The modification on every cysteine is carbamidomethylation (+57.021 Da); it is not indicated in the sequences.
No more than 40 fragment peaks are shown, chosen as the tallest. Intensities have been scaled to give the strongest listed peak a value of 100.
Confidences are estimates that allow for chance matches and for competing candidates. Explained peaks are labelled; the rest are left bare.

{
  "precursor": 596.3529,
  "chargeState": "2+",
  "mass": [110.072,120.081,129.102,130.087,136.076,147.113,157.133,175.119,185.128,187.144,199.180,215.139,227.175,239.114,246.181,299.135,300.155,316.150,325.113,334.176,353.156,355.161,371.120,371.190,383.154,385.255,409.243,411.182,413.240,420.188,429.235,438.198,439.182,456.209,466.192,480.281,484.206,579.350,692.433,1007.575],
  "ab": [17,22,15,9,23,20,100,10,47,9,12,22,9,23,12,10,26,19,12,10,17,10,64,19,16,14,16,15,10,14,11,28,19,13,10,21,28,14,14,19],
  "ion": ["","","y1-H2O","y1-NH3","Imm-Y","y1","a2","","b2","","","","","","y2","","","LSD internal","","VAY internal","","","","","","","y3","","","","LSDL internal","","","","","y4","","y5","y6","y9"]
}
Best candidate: ALSDLLVAYVK
ID confidence: 99%
Alternatives: none in contention
Monoisotopic mass: 1190.6911 Da | Mass error: +0.1 ppm | Observed mass: 1190.691 Da | Residues whose order the peaks leave open: A1-L2, S3-L5

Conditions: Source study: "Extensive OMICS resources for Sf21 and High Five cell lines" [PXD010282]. The study's record names Spodoptera frugiperda and Trichoplusia ni. Experimental condition: strain: Sf21; material: cells; extract: tryptic peptides, high pH reversed-phase prefractionated; method: MaxQuant Andromeda peak list, HCD FTMS. Digestion protease: trypsin. Fragment peaks have been charge-reduced to 1+ wherever their charge could be determined.